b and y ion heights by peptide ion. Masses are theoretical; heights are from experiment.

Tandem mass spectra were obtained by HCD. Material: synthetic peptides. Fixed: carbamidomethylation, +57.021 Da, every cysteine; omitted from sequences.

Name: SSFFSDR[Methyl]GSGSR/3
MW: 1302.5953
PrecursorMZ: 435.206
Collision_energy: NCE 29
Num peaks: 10
175.071 10 b2
175.119 3 y1
317.175 14 y6++
374.688 3 y7++
406.204 1 y4
418.204 46 y8++
463.226 4 y5
491.739 100 y9++
565.273 93 y10++
608.789 19 y11++

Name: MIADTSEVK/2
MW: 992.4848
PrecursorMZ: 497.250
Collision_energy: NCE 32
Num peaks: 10
147.113 7 y1
245.132 28 b2
246.181 19 y2
316.169 2 b3
375.224 4 y3
462.256 6 y4
563.304 23 y5
678.330 16 y6
749.368 100 y7
862.452 16 y8

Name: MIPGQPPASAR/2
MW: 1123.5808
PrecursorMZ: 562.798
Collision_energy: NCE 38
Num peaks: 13
175.119 7 y1
245.132 4 b2
246.156 1 y2
251.143 8 y5++
299.669 15 y6++
333.188 2 y3
404.225 3 y4
440.735 3 y9++
501.278 26 y5
598.331 100 y6
726.389 4 y7
783.411 23 y8
880.464 43 y9

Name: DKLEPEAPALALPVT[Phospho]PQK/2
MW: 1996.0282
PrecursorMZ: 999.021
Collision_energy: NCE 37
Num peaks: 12
147.113 25 y1
244.129 66 b2
357.213 60 b3
372.224 100 y3
486.256 70 b4
568.303 22 b11++
749.359 78 y6
783.388 24 b7
862.443 29 y7
933.481 22 y8
1046.565 16 y9
1214.654 25 y11

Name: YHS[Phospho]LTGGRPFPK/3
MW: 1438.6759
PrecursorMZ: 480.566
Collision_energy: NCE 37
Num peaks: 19
147.113 31 y1
244.166 49 y2
244.647 2 y4++
301.130 100 b2
341.633 2 b5++
370.144 25 b6++
379.719 3 y7++
391.234 2 y3
430.243 12 y8++
468.128 4 b3
476.705 10 b8++
486.785 3 y9++
488.287 11 y4
570.284 2 y10++
598.766 5 b10++
701.409 17 y6
758.431 31 y7
859.478 25 y8
972.562 3 y9

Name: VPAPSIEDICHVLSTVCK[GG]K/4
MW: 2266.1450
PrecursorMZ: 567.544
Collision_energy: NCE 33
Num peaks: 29
147.113 11 y1
197.128 29 b2
268.166 14 b3
324.679 4 y4++
389.251 20 y2
452.250 19 b5
549.281 100 y3
565.334 10 b6
593.324 6 y9++
610.292 44 b11++
659.827 37 b12++
667.336 22 y16+++
673.339 6 y10++
694.377 7 b7
716.369 21 b13++
729.881 6 y11++
749.397 13 y5
759.885 9 b14++
787.395 11 y12++
809.404 13 b8
810.409 7 b15++
836.429 15 y6
851.916 14 y13++
908.458 12 y14++
922.488 8 b9
949.514 19 y7
951.974 11 y15++
1000.501 6 y16++
1048.582 5 y8

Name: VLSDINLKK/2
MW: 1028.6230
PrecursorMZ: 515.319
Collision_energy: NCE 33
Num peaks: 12
147.113 27 y1
213.160 25 b2
275.208 17 y2
388.292 8 y3
409.243 8 y7++
415.219 2 b4
465.785 8 y8++
502.335 12 y4
615.419 15 y5
730.446 14 y6
817.478 100 y7
930.562 22 y8

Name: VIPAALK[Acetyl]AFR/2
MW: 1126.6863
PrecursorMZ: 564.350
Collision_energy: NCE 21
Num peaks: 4
213.160 6 b2
458.274 100 y8++
747.451 1 y6
915.541 14 y8

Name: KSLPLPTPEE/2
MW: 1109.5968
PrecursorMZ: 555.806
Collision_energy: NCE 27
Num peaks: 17
148.060 20 y1
216.134 2 b2
277.103 4 y2
318.708 1 b6++
329.218 14 b3
369.231 2 b7++
374.156 100 y3
426.271 3 b4
475.203 5 y4
482.279 2 b9++
539.355 33 b5
572.256 28 y5
636.408 2 b6
685.340 3 y6
737.456 49 b7
782.393 11 y7
963.551 12 b9

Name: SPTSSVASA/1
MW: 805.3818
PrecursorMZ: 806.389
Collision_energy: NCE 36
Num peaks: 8
177.087 14 y2
185.092 88 b2
248.124 12 y3
286.140 100 b3
373.172 58 b4
460.204 39 b5
559.272 14 b6
630.309 8 b7

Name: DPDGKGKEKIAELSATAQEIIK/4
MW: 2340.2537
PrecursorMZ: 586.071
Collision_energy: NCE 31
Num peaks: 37
147.113 44 y1
213.087 17 b2
260.197 25 y2
315.695 5 y5++
319.166 4 b9+++
328.114 15 b3
351.213 9 y6++
373.281 14 y3
385.135 6 b4
401.737 24 y7++
423.554 4 b12+++
437.256 4 y8++
461.249 7 b13+++
478.246 7 b9++
490.260 11 b14+++
502.324 32 y4
513.230 5 b5
513.939 6 b15+++
534.788 6 b10++
547.621 7 b16+++
548.645 3 y15+++
570.306 9 b11++
630.382 75 y5
634.828 32 b12++
691.370 33 b13++
701.419 100 y6
710.399 3 y20+++
734.886 36 b14++
770.404 39 b15++
802.467 82 y7
820.928 14 b16++
822.464 6 y15++
873.504 25 y8
920.476 4 b18++
960.536 10 y9
984.997 7 b19++
1041.539 3 b20++